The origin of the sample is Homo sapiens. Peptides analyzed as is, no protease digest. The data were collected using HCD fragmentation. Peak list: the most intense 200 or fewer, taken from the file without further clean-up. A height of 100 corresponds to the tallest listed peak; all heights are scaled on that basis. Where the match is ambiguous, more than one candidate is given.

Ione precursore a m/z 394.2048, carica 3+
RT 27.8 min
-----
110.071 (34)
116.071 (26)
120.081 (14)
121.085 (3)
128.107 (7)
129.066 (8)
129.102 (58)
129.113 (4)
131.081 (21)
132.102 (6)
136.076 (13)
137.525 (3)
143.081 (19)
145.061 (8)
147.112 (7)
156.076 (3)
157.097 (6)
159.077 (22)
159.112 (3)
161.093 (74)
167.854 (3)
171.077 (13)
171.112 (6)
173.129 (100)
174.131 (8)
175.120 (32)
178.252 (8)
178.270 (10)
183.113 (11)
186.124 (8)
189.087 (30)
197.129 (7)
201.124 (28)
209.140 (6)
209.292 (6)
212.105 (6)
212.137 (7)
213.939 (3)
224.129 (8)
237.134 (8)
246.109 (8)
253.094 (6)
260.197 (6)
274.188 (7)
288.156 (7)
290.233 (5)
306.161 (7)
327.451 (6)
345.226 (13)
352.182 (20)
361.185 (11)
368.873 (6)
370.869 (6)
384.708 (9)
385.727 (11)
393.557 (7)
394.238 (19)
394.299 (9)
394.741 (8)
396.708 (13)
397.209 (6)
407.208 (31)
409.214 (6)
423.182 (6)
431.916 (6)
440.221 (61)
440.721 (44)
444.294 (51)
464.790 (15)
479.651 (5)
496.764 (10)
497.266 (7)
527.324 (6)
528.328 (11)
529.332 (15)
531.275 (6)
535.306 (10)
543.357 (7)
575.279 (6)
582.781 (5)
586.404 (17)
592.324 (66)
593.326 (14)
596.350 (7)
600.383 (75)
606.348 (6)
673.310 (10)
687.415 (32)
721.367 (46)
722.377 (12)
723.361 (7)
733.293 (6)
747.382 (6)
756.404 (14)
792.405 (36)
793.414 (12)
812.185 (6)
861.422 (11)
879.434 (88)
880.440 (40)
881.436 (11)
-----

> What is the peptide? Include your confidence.
TSISAEGKTMR [0.99]

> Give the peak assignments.
y1 175.120, y2 306.161, y3 407.208, y4 535.306, y5 592.324, y6 721.367, y6++ 361.185, y7 792.405, y7++ 396.708, y8 879.434, y8++ 440.221, y9++ 496.764, b2 189.087, y5-NH3++ 288.156, y6-H2O++ 352.182, y8-H2O 861.422, y10-H2O++ 531.275, b2-H2O 171.077, a2 161.093, imm(R) 129.113, y7++ isotope 397.209, y8++ isotope 440.721, y9++ isotope 497.266, y5 isotope 593.326, y6 isotope 722.377, y7 isotope 793.414, y8 isotope 880.440, y8 2nd isotope 881.436

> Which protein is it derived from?
Nucleoporin NDC1 (NDC1, Q9BTX1), residues 503 to 513.

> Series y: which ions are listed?
y1, y2, y3, y4, y5, y6, y7, y8 and y9.

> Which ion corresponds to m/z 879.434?
m/z 879.434, ion y8, the last 8 residues (SAEGKTMR), charge 1+.